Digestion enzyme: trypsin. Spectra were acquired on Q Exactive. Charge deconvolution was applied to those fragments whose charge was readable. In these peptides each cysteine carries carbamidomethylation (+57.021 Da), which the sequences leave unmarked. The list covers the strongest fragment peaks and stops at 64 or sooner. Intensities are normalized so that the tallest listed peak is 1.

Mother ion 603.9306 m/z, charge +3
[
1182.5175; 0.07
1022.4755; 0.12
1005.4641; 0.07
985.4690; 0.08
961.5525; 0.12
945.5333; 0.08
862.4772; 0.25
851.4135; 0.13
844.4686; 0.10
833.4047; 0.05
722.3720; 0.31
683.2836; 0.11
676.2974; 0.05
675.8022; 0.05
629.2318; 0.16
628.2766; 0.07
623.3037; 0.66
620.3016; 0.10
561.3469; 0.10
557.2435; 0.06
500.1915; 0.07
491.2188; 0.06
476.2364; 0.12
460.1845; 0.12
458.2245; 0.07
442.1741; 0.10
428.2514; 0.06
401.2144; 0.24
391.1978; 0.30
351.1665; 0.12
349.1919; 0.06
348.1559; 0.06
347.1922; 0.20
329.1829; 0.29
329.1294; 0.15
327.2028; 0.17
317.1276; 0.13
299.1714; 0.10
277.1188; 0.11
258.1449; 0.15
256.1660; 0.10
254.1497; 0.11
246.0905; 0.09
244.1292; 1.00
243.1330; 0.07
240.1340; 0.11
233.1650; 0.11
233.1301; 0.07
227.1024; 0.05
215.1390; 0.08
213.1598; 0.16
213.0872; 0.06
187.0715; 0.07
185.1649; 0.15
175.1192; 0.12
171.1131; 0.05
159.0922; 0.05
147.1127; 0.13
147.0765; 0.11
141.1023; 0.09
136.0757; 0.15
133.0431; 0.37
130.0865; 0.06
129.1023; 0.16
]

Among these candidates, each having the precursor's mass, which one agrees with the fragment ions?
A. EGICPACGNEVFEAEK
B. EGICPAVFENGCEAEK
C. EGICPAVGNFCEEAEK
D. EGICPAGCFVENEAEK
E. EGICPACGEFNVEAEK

The answer is A. Matched ions (b and y): 13 for A, 9 for B, 9 for C, 9 for D and 10 for E.

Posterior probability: 99%
Peak identities: 129.10 is y1-H2O, 130.09 is y1-NH3, 133.04 is immonium C(cam), 147.11 is y1, 187.07 is b2, 258.14 is y2-H2O, 329.13 is int. CPA, 329.18 is y3-H2O, 347.19 is y3, 348.16 is int. FEA, 442.17 is b4-H2O, 458.22 is y4-H2O, 460.18 is b4, 476.24 is y4, 500.19 is int. PACGN, 557.24 is b5, 623.30 is y5, 628.28 is b6, 629.23 is int. PACGNE, 675.80 is y12^2, 722.37 is y6, 833.40 is y7-H2O, 851.41 is y7, 1022.48 is y9, 1182.52 is y10